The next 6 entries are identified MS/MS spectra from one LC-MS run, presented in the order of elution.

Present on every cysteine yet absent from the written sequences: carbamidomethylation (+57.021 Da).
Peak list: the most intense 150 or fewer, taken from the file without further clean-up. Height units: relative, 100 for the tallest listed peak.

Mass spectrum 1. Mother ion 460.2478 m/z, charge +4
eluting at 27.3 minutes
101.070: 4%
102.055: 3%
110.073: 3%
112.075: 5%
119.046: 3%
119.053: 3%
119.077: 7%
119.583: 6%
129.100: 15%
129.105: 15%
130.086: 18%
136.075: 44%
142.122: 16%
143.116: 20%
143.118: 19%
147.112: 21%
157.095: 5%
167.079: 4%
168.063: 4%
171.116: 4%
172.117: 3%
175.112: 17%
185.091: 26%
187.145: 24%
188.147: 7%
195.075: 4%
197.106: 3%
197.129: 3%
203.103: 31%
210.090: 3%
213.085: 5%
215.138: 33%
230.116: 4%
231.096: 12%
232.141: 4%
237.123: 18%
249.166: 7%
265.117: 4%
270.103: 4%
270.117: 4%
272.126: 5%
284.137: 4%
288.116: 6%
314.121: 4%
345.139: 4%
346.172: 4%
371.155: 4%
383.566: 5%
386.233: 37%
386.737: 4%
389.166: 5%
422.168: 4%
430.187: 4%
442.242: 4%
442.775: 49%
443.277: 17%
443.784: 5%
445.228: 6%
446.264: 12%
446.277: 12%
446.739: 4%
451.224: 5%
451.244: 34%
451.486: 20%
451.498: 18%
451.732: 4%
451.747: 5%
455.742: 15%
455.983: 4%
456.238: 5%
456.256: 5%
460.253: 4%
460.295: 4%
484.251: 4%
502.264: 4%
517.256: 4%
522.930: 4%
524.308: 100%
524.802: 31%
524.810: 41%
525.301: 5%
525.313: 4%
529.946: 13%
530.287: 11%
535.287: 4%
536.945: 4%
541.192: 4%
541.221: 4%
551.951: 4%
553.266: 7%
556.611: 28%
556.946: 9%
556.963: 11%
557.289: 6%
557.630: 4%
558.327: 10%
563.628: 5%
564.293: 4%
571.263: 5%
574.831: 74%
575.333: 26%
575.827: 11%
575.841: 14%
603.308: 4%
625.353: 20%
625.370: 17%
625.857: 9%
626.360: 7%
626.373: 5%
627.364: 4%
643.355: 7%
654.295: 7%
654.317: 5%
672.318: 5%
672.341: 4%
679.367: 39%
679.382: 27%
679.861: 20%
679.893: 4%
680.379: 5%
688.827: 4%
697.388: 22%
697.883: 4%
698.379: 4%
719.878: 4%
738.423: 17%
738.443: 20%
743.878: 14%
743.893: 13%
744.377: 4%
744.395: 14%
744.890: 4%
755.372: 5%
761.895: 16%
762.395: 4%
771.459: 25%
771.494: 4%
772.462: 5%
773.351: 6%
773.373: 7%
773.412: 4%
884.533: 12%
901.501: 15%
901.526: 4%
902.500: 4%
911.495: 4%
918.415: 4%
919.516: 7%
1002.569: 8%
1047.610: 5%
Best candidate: ITTEGSTTYLGRPWKK
Probability: 90%
PTMs: none; Error: -6.1 ppm; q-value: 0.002; Order not shown by the fragments: I1-T2, G5-S6, G11-K15
Peak assignments: immonium E = 102.06, y1-H2O = 129.10, y1-NH3 = 130.09, immonium Y = 136.08, internal-LG-CO = 143.12, y1 = 147.11, internal-LG = 171.12, internal-TT-H2O = 185.09, a2 = 187.15, a2 isotope = 188.15, b2-H2O = 197.13, internal-TT = 203.10, internal-TE-H2O = 213.09, b2 = 215.14, internal-TE = 231.10, internal-TY-CO = 237.12, internal-TY = 265.12, internal-TEG-H2O = 270.10, internal-PW = 284.14, internal-TEG = 288.12, y6 2+ = 386.23, y6 2+ isotope = 386.74, internal-TTEG = 389.17, y7 2+ = 442.78, y3-H2O = 443.28, b4 = 445.23, prec-H2O 4+ = 455.74, prec 4+ = 460.25, y8 2+ = 524.31, y8 2+ isotope = 524.80, y8 2+ isotope = 524.81, y8 2+ 2nd isotope = 525.30, y8 2+ 2nd isotope = 525.31, b6-H2O = 571.26, y9 2+ = 574.83, y9 2+ isotope = 575.33, y9 2+ 2nd isotope = 575.83, y9 2+ 2nd isotope = 575.84, y10 2+ = 625.35, y10 2+ isotope = 625.86, y10 2+ 2nd isotope = 626.36, b7-H2O = 672.32, y12 2+ = 697.39, y12 2+ isotope = 697.88, y12 2+ 2nd isotope = 698.38, y13 2+ = 761.90, y13 2+ isotope = 762.40, y6 = 771.46, y6 isotope = 772.46, b8-H2O = 773.37, y7 = 884.53, y8 = 1047.61

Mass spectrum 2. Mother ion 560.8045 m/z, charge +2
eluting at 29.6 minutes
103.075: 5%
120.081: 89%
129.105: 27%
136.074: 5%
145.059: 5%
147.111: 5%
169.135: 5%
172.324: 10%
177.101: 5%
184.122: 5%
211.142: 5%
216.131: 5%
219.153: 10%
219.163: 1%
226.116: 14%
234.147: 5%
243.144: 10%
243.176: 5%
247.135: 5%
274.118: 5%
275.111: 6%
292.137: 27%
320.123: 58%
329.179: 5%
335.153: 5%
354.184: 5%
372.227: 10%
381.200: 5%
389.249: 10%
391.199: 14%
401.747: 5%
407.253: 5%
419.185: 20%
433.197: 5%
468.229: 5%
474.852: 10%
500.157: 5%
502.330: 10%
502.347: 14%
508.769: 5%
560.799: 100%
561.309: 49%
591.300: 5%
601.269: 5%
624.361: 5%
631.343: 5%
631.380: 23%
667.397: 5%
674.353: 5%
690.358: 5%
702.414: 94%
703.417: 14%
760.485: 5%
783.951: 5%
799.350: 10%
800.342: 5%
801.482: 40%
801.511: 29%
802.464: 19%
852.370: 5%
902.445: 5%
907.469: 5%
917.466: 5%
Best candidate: DGFVAELNKK
Probability: 99%
PTMs: none; Error: +1.8 ppm; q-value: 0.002; From protein: Basic secretory protease (CK203_023804, A0A438E9W8); Organism: Vitis vinifera; Order not shown by the fragments: D1-F3, N8-K9
Peak assignments: immonium F = 120.08, a2 = 145.06, y1 = 147.11, internal-NK = 243.14, a3 = 292.14, b3 = 320.12, y3-NH3 = 372.23, y3 = 389.25, a4 = 391.20, b4 = 419.19, y4 = 502.33, prec 2+ = 560.80, prec 2+ isotope = 561.31, b6-H2O = 601.27, y5 = 631.38, y6 = 702.41, y6 isotope = 703.42, y7 = 801.48

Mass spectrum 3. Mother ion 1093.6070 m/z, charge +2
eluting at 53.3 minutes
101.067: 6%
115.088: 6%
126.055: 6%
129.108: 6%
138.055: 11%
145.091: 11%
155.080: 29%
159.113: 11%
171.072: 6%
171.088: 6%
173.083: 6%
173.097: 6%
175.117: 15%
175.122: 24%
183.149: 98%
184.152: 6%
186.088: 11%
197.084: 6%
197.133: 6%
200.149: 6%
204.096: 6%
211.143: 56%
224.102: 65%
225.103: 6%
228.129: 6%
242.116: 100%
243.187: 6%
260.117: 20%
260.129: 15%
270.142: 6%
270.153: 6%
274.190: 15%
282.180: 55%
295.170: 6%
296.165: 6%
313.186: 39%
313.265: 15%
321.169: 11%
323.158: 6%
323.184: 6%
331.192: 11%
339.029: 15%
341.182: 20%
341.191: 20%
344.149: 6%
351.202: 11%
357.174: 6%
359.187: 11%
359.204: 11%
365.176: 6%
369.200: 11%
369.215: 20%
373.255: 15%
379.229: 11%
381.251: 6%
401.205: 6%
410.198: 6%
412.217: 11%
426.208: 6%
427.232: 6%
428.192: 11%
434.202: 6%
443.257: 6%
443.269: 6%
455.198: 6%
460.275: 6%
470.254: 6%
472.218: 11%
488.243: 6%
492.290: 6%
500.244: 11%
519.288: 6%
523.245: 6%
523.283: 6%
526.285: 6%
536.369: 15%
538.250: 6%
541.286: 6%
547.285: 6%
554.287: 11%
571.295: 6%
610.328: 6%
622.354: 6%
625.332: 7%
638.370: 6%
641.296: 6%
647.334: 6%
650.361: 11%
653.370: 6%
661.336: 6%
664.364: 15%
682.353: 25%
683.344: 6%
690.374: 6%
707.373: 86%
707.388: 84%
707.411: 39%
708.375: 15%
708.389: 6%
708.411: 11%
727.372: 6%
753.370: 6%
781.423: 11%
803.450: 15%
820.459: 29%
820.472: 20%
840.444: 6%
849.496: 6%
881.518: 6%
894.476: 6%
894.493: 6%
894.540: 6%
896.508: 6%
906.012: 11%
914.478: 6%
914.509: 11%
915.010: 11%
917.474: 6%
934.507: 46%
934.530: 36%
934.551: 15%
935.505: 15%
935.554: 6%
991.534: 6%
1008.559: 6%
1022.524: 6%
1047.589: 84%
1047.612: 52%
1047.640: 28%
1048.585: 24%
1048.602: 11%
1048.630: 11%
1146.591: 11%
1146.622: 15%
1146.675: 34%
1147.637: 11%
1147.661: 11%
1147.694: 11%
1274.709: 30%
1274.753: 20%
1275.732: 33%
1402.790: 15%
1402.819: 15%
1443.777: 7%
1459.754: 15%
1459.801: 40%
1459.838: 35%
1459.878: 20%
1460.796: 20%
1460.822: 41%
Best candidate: ATSVPIASGQQVLNIGNYVVR
Probability: 99%
PTMs: none; Error: +6.4 ppm; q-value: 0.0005; Order not shown by the fragments: A1-T2, P5-S8, N17-Y18
Peak assignments: b2-H2O = 155.08, b2 = 173.10, y1 = 175.12, b3-H2O = 242.12, b3 = 260.13, y2 = 274.19, internal-PIA = 282.18, a4 = 331.19, b4-H2O = 341.18, b4 = 359.19, internal-PIAS = 369.22, y3 = 373.26, internal-VPIA = 381.25, internal-GNYV = 434.20, y4-NH3 = 519.29, internal-PIASGQ = 554.29, b7-H2O = 622.35, y5 = 650.36, y6-NH3 = 690.37, y6 = 707.39, y6 isotope = 708.39, b8 = 727.37, y7-NH3 = 803.45, y7 = 820.47, b10-H2O = 894.48, y17-NH3 2+ = 906.01, y17 2+ = 914.51, y17 2+ isotope = 915.01, y8-NH3 = 917.47, y8 = 934.51, y8 isotope = 935.51, b11-H2O = 1022.52, y9 = 1047.59, y9 isotope = 1048.59, y10 = 1146.68, y10 isotope = 1147.66, y10 isotope = 1147.69, y11 = 1274.71, y11 isotope = 1275.73, y12 = 1402.79, y13 = 1459.80, y13 isotope = 1460.80

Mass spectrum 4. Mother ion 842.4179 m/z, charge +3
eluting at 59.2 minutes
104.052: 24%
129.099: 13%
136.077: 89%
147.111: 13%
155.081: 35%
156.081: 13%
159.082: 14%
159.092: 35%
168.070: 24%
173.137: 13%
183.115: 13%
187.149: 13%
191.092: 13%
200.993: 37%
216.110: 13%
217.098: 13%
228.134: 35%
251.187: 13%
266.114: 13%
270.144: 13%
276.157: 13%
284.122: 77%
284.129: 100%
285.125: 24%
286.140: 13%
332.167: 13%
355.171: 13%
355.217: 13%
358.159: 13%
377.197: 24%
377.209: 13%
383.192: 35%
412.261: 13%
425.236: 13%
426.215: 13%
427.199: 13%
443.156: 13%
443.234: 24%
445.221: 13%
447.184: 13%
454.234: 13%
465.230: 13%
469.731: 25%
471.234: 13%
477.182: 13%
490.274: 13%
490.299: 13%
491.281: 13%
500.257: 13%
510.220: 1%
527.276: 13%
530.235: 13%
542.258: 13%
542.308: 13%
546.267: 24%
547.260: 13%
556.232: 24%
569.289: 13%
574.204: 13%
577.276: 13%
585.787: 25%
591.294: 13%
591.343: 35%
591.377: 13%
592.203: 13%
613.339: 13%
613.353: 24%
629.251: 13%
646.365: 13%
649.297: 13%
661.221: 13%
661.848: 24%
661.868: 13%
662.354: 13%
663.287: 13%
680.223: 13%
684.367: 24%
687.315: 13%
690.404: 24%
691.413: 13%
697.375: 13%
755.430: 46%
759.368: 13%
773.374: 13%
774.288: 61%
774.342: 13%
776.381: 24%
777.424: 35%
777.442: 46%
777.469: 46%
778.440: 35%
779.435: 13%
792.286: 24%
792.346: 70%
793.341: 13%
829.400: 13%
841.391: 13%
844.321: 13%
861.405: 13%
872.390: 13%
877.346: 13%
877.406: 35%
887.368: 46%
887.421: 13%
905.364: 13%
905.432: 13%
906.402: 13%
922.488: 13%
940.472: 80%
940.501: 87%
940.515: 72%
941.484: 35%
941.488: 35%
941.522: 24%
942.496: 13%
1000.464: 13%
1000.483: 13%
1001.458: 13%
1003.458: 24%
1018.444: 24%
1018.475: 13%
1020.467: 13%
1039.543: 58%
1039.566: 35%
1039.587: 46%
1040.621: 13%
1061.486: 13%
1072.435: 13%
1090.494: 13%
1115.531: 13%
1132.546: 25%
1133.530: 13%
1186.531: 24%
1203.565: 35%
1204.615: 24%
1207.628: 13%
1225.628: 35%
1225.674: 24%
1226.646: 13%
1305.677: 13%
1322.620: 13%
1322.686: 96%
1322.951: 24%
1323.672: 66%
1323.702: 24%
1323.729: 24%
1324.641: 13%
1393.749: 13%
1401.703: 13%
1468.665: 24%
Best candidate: ISMSEEDLLNAPGEVYSVTLTEK
Probability: 99%
PTMs: none; Error: +2.5 ppm; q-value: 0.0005; Order not shown by the fragments: I1-M3, S4-D7, G13-E14
Peak assignments: immonium M = 104.05, immonium Y = 136.08, y1 = 147.11, b2-H2O = 183.12, internal-PGE-H2O = 266.11, y2 = 276.16, internal-PGE = 284.12, internal-PGE isotope = 285.13, internal-GEV = 286.14, b3 = 332.17, internal-EDL = 358.16, y3 = 377.20, internal-PGEV = 383.19, internal-LLNA = 412.26, y4 = 490.30, b5-H2O = 530.24, y5 = 591.34, y11 2+ = 613.34, y12 2+ = 661.85, y12 2+ isotope = 662.35, y6 = 690.40, y6 isotope = 691.41, y13 2+ = 697.38, b7-H2O = 774.29, y7 = 777.44, y7 isotope = 778.44, y7 2nd isotope = 779.44, b7 = 792.29, a8 = 877.41, b8-H2O = 887.37, b8 = 905.36, y8-H2O = 922.49, y8 = 940.50, y8 isotope = 941.49, y8 2nd isotope = 942.50, b9-H2O = 1000.46, b9-H2O isotope = 1001.46, b9 = 1018.48, y9 = 1039.57, b10-NH3 = 1115.53, b10 = 1132.55, b11-NH3 = 1186.53, b11 = 1203.57, y11-H2O = 1207.63, y11 = 1225.63, y11 isotope = 1226.65, y12-NH3 = 1305.68, y12 = 1322.69, y12 isotope = 1323.67, y12 isotope = 1323.70, y13 = 1393.75, b14-H2O = 1468.67

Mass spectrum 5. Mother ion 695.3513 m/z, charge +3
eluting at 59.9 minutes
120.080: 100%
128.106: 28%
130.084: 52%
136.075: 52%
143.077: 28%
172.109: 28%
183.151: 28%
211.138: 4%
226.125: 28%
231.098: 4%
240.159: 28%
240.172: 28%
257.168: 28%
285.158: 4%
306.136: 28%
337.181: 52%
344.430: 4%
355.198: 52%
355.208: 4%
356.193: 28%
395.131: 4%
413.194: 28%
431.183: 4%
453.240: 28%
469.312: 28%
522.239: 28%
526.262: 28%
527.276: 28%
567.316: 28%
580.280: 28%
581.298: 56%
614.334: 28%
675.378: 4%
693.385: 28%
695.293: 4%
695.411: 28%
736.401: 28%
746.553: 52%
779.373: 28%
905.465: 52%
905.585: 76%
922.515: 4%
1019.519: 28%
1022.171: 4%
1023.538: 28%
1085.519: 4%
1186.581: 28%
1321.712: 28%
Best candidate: [Gln->pyro-Glu]-QFPGLSPGALNNPDLYAAQK
Probability: 90%
PTMs: cyclisation to pyroglutamate on the N-terminus; Error: -2.6 ppm; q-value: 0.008; Order not shown by the fragments: Q1-G4, P7-N11, P13-D14, L15-K20
Peak assignments: immonium F = 120.08, y1-NH3 = 130.08, immonium Y = 136.08, internal-PGLS = 355.20, internal-GALN = 356.19, b4 = 413.19, y8 2+ = 453.24, b5 = 526.26, y6 = 693.39, y14 2+ = 736.40, y8 = 905.47, y9 = 1019.52

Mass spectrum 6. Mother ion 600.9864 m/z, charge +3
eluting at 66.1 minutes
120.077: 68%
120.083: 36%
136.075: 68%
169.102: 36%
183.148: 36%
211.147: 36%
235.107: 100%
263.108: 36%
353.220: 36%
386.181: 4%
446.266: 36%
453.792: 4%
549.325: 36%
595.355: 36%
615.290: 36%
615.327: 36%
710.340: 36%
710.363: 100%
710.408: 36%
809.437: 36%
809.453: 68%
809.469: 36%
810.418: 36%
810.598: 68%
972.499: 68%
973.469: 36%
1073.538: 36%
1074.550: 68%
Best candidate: DFPLAAITYVDVYSVK
Probability: 90%
PTMs: none; Error: +1.6 ppm; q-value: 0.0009; Order not shown by the fragments: D1-F2, P3-A6, V12-K16
Peak assignments: immonium F = 120.08, immonium Y = 136.08, internal-PL-CO = 183.15, internal-PL = 211.15, a2 = 235.11, b2 = 263.11, internal-PLAA = 353.22, y5 = 595.36, b6 = 615.33, y6 = 710.36, b7-H2O = 710.41, y7 = 809.44, y8 = 972.50, y9 = 1073.54

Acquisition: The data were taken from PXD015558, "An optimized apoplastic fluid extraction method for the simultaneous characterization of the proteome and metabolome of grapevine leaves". The sample was sourced from Vitis vinifera. The proteins underwent trypsin digestion. Instrument | TripleTOF 6600.